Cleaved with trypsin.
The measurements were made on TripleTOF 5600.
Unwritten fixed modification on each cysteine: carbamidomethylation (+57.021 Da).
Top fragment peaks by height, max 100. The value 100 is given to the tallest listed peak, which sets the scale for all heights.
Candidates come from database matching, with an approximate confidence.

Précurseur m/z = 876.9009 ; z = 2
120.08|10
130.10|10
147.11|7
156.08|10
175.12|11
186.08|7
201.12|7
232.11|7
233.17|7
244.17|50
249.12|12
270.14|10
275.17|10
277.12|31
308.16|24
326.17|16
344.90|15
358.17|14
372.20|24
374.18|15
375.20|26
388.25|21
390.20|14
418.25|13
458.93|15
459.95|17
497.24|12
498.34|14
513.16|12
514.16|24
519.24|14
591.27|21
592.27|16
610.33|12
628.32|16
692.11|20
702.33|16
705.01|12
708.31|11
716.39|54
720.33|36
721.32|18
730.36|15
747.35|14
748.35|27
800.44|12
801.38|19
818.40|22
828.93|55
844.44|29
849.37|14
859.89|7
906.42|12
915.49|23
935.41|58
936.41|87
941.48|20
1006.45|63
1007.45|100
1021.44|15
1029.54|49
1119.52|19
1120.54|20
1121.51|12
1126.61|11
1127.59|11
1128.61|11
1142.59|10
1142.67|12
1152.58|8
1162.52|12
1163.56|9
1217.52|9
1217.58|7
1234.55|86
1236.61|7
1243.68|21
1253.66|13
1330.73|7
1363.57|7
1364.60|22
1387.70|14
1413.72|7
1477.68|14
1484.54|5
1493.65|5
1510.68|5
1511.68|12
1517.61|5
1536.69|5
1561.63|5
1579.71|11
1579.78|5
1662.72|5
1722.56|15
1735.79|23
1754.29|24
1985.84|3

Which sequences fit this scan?
EFLEDIASQESEAER
Probability correct: 98%

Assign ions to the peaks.
1234.55 [y11]; 1006.45 [y9]; 935.41 [y8]; 720.33 [y6]; 277.12 [b2]; 375.20 [y3]; 372.20 [b3-H2O]; 818.40 [b7]; 591.27 [y5]; 1119.52 [y10]; 390.20 [b3]; 747.35 [b6]; 358.17 [y3-NH3]; 519.24 [b4]; 1162.52 [b10]; 249.12 [a2]; 175.12 [y1]; 120.08 [immonium F]; 1217.52 [y11-NH3]; 1363.57 [y12]; 1561.63 [b14-NH3]

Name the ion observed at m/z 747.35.
The signal at m/z 747.35 corresponds to b6, namely the first 6 residues (EFLEDI), charge 1+.

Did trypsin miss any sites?
No missed sites.

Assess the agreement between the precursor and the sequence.
By calculation the m/z is 876.8998, which means an error of +1.3 ppm.

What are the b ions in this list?
b2, b3, b4, b6, b7 and b10.